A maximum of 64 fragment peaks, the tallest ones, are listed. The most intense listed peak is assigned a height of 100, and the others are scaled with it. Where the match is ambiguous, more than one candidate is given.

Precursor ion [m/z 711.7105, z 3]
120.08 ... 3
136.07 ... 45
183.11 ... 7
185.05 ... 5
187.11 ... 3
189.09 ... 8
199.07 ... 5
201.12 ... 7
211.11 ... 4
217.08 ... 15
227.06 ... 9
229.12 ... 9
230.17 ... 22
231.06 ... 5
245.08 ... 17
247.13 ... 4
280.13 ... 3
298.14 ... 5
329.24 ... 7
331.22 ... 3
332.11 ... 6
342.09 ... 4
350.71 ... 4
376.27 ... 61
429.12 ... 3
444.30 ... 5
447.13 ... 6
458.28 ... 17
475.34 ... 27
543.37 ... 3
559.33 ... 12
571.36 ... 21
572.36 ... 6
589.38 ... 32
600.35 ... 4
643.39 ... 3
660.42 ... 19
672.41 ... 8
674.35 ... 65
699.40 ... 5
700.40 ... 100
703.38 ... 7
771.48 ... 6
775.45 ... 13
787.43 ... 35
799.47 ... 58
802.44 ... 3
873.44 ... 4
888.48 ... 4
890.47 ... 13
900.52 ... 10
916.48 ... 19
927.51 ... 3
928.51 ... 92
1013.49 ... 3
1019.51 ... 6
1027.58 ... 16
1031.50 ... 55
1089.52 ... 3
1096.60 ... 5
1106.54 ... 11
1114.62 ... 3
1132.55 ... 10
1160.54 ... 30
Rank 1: (tmt)-VELEVEVSEDDANVK(tmt) [99%]
PTMs: a TMT 6/10/11-plex tag on the N-terminus and a TMT 6/10/11-plex tag on K15
Error: -7.4 ppm
Intensity explained: 66%
Bond coverage: 14 of 14
Observed mass: 2132.110 Da
Peaks accounted for: 187.11: internal VS, 189.09: internal SE-CO, 199.07: internal SE-H2O, 201.12: internal EV-CO, 211.11: internal EV-H2O, 217.08: internal SE, 227.06: internal ED-H2O, 229.12: internal EV, 230.17: intact tag, 231.06: internal DD, 245.08: internal ED, 329.24: b1, 332.11: internal SED, 376.27: y1, 447.13: internal SEDD, 458.28: b2, 475.34: y2, 543.37: a3, 571.36: b3, 572.36: y3-NH3, 589.38: y3, 643.39: y4-NH3, 660.42: y4, 672.41: a4, 700.40: b4, 771.48: a5, 775.45: y5, 799.47: b5, 873.44: y6-NH3, 890.47: y6, 900.52: a6, 928.51: b6, 1019.51: y7, 1027.58: b7, 1089.52: y8-NH3, 1096.60: b8-H2O, 1106.54: y8, 1114.62: b8

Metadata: They suggest casein labelled with tandem mass tags (TMT) and measured in four runs, possibly as a method or standard test. The digest was prepared with trypsin. Acquired with HCD fragmentation.